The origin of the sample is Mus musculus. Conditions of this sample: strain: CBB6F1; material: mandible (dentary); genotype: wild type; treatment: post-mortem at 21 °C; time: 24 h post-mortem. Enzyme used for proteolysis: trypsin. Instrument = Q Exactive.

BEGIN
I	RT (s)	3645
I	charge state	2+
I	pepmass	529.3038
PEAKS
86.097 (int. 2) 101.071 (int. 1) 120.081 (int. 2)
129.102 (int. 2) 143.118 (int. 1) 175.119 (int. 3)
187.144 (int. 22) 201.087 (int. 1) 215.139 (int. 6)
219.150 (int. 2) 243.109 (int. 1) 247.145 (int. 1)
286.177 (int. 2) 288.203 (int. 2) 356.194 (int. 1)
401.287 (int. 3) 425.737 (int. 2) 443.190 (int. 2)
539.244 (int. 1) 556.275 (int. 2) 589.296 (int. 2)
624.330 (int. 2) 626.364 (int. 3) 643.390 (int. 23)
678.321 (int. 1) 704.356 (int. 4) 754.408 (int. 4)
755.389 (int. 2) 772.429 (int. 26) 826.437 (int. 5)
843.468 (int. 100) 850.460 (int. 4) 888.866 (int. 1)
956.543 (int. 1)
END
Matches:
#1 TLAENQLLR (confident, 99%)
Formula: C45H80N14O15
Calculated monoisotopic mass: 1056.5928 Da
Matched intensity: 86%
Bonds covered: 6 of 8
Protein match: Mimecan (Ogn, Q62000)
Residues: 173-181
Species: Mus musculus
Order taken from the database: T1-L2, N5-Q6
Interpreted peaks: 175.119 = y1; 288.203 = y2; 401.287 = y3; 643.390 = y5; 772.429 = y6; 843.468 = y7; 215.139 = b2; 286.177 = b3; 626.364 = y5-NH3; 826.437 = y7-NH3; 187.144 = a2; 201.087 = int(AE); 243.109 = int(NQ); 356.194 = int(NQL); 443.190 = int(AENQ); 86.097 = imm(L/I); 101.071 = imm(Q)